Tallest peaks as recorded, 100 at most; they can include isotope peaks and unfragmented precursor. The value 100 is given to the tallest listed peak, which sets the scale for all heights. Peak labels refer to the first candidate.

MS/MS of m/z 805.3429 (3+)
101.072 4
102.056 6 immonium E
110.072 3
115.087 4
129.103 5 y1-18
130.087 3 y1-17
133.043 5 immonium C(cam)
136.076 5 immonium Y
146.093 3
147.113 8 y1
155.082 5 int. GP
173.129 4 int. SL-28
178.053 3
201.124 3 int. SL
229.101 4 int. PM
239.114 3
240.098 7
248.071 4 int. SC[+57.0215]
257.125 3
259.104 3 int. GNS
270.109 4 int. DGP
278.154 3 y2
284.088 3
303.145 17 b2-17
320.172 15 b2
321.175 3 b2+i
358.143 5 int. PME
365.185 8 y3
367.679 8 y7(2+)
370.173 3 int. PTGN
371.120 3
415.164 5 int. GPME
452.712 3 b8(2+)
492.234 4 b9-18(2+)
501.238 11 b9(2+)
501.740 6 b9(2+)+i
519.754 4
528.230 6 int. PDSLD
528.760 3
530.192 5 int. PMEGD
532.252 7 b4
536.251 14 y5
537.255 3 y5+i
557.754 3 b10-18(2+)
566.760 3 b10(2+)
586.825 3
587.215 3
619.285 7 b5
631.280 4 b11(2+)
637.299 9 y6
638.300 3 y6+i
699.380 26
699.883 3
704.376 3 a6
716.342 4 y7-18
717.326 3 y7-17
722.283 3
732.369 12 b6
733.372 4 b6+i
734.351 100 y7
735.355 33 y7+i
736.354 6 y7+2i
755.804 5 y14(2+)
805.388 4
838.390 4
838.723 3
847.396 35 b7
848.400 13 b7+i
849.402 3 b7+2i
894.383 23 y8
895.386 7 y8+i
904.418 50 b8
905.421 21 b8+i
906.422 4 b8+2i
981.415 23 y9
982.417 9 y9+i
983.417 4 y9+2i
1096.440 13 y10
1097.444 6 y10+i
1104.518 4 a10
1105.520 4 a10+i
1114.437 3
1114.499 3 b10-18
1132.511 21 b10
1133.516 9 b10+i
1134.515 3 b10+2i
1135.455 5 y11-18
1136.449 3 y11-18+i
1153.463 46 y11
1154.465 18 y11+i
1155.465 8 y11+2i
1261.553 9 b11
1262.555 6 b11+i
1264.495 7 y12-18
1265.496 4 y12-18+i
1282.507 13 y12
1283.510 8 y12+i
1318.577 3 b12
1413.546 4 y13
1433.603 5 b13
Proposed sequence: YRPDSLDGPMEGDSC[+57.0215]PTGNSMK (0.99)
PTMs: carbamidomethylation on C15 | Precursor error: +3.5 ppm | Intensity explained: 89% | From protein: RecQ-like DNA helicase BLM (BLM, P54132) | Protein positions: 430-451 | Taxon: Homo sapiens

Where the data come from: Source organism: Homo sapiens. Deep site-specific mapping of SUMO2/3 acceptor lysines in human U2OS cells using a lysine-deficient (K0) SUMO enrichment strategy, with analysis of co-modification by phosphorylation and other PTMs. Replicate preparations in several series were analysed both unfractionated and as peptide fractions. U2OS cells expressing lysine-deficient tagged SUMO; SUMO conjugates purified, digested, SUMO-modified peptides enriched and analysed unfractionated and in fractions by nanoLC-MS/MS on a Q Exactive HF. Recorded for this sample: strain: U2OS; material: cells; method: Q Exactive HF. For digestion, trypsin was used. The technique used to fragment the peptides was HCD.